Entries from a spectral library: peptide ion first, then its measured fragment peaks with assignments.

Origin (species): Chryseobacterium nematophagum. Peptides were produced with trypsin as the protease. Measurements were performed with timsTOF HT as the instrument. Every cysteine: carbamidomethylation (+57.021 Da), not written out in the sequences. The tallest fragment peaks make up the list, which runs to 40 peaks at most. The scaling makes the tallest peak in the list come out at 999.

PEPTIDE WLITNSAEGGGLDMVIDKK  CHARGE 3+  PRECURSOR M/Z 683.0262
{255.150, 209}
{272.175, 178} "a2"
{272.178, 397}
{275.207, 184} "y2"
{283.145, 95}
{300.170, 295} "b2"
{390.235, 224} "y3"
{416.217, 80} "y7-NH3(2+)"
{469.240, 77}
{472.290, 150}
{503.321, 461} "y4"
{511.212, 79}
{599.270, 76}
{602.388, 262} "y5"
{656.411, 103}
{680.338, 116}
{698.354, 169} "b6-NH3"
{733.431, 329} "y6"
{786.409, 113} "b7"
{816.438, 132}
{848.458, 619} "y7"
{930.988, 76} "y18(2+)"
{961.537, 86} "y8"
{1018.560, 272} "y9"
{1075.580, 337} "y10"
{1075.592, 100}
{1132.601, 999} "y11"
{1243.637, 250} "y12-H2O"
{1261.648, 499} "y12"
{1332.686, 289} "y13"
{1419.724, 316} "y14"
{1500.717, 79}
{1515.731, 109} "y15-H2O"
{1533.759, 453} "y15"
{1618.787, 97}
{1634.810, 836} "y16"
{1729.874, 201} "y17-H2O"
{1747.892, 849} "y17"
{1861.988, 193}
{2030.026, 161}
Confidence: 99%